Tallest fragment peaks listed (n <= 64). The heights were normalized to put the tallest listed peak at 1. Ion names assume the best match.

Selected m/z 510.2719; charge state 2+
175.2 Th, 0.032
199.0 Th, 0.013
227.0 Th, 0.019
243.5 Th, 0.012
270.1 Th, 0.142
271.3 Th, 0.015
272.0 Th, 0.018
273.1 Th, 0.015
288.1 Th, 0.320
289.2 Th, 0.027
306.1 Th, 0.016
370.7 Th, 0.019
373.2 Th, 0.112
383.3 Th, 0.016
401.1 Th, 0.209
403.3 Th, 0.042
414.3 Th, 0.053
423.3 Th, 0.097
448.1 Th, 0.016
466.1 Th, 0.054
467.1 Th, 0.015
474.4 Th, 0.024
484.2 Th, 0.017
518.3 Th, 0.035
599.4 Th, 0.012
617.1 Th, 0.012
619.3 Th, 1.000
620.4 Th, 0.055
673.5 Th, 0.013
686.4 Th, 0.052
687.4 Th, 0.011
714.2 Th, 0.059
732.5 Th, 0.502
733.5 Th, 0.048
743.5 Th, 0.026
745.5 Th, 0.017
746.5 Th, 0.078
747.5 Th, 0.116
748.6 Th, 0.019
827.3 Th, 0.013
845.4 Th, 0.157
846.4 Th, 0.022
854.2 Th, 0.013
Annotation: 403.3 is y3; 518.3 is y4; 619.3 is y5; 732.5 is y6; 423.3 is y7++; 401.1 is b4; 373.2 is a4; 474.4 is a5; 270.1 is b3-H2O or y2-H2O; 288.1 is b3 or y2; 845.4 is y7 or b8; 620.4 is y5 13C; 733.5 is y6 13C
Putative IDs:
1. SSLITDDLR, 99%
Chemical formula: C42H74N12O17
Calculated monoisotopic mass: 1018.5295 Da
Mass error: -0.2 ppm
Cleavages seen: 5 of 8
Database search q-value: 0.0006
From protein: Chemotaxis protein CheV (cheV, P37599)
Residues: 265-273
Organism: Bacillus subtilis
Specificity: one end was not made by the enzyme

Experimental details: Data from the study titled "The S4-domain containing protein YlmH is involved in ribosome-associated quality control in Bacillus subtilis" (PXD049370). This one is from Bacillus subtilis subsp. subtilis str. 168. The sample: strain: 168; material: cells; medium: LB; extract: anti-FLAG affinity pull-down, in-gel tryptic digest. Digest: trypsin. Spectra from Q Exactive Plus. Fragments were measured at unit resolution, so match them within 0.5 m/z.